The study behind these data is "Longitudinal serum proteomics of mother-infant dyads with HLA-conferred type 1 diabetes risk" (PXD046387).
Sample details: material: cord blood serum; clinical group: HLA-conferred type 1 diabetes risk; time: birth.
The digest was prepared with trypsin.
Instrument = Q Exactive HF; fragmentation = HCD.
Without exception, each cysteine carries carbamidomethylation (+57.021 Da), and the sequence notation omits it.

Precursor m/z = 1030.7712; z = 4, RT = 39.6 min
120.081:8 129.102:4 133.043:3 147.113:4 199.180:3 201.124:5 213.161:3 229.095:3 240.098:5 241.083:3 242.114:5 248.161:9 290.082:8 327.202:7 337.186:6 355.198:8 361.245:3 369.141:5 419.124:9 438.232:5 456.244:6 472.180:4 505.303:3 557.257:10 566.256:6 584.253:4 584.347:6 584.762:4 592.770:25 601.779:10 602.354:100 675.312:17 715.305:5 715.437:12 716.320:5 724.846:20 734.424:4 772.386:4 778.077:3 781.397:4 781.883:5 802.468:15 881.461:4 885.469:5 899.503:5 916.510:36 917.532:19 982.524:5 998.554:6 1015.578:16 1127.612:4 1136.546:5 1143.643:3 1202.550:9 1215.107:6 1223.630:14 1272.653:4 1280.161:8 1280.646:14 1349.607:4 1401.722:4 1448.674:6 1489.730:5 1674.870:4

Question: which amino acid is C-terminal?
K = lysine.

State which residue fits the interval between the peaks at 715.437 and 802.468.
The residue matching the gap of 87.031 is serine (S), residue mass 87.032.

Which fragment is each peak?
Imm-F	120.081
y(1)-18	129.102
Imm-C(cam)	133.043
y(1)	147.113
IS internal	201.124
VL internal	213.161
b(2)	229.095
PGS internal	242.114
y(2)	248.161
CE internal	290.082
SLPG internal	355.198
y(3)	361.245
CEE internal	419.124
PGSIT internal	456.244
b(4)	472.180
y(5)	505.303
b(10)-18(2+)	557.257
b(10)(2+)	566.256
y(6)-18	584.347
b(11)-18(2+)	592.770
b(11)(2+)	601.779
y(6)	602.354
b(12)(2+)	675.312
b(6)	715.305
y(7)	715.437
b(13)(2+)	724.846
b(14)-18(2+)	772.386
b(14)(2+)	781.397
y(8)	802.468
b(16)(2+)	881.461
y(9)	916.510
y(10)-17	998.554
y(10)	1015.578
y(11)	1143.643
b(11)	1202.550
b(22)-17(2+)	1215.107
b(22)(2+)	1223.630
b(23)(2+)	1280.161
b(12)	1349.607
y(13)	1401.722
b(13)	1448.674
b(15)	1674.870

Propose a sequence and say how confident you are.
#1 NNNEKDMALTAFVLISLQEAKDICEEQVNSLPGSITK (confidence 0.99)

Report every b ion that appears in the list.
b2, b4, b6, b10, b11, b12, b13, b14, b15, b16, b22 and b23.

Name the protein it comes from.
Complement C3 (C3, P01024), residues 1135 to 1171.

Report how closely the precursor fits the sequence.
From the calculated m/z, 1030.7699, an error of +1.3 ppm follows.